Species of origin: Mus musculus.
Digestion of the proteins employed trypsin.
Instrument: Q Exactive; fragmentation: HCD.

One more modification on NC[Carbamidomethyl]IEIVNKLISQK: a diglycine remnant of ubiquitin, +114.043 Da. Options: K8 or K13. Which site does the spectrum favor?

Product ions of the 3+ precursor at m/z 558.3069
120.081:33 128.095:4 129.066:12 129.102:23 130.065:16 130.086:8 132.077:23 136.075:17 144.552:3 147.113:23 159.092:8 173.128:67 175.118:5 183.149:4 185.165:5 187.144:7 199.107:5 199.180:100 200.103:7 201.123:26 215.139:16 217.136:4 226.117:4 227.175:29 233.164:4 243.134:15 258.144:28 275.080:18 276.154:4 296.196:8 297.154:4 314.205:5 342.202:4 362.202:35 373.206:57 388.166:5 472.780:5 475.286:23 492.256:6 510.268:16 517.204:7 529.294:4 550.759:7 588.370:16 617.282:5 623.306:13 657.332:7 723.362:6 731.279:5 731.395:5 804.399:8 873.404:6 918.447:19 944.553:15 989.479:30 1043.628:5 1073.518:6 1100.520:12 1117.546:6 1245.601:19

Compatible with y1 at 147.113, y3 at 362.202 and y4 at 475.286: K8. Not compatible: K13. The modification resides on K8; written in full, NC[Carbamidomethyl]IEIVNK[GG]LISQK.

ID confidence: confident, 99%
Peak identities: 147.11: y1 | 362.20: y3 | 475.29: y4 | 588.37: y5 | 944.55: y7 | 472.78: y7 2+ | 1043.63: y8 | 275.08: b2 | 388.17: b3 | 517.20: b4 | 129.10: y1-H2O | 130.09: y1-NH3 | 258.14: y2-NH3 | 296.20: int. LIS-H2O | 314.21: int. LIS | 342.20: int. EIV